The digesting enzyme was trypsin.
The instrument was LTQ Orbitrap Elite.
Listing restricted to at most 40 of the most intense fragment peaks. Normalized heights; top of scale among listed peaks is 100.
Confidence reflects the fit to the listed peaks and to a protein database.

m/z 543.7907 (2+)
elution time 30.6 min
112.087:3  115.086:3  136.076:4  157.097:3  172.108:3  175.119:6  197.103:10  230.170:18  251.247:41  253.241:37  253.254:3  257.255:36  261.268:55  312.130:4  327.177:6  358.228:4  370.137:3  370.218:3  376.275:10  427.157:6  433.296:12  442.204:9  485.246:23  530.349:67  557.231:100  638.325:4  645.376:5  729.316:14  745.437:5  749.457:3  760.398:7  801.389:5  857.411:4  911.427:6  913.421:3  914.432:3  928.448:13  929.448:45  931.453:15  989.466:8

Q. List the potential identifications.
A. (+42.01)-AGRDDPGK(+229.16)
Reliability: high, 99%
Not ruled out: -

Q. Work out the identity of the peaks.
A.
376.275 → y1
433.296 → y2
530.349 → y3
645.376 → y4
760.398 → y5
327.177 → b3
442.204 → b4
557.231 → b5
112.087 → immonium R-NH3
230.170 → intact tag

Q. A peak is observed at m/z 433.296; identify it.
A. Peak at m/z 433.296, assigned y2: the last 2 residues (GK), charge 1+.

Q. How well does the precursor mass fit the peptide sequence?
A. theoretical_mz=543.7907; error=0.0 ppm.

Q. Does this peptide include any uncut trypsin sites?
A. Total missed: 1 (after R3).

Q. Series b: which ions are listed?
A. b3, b4 and b5.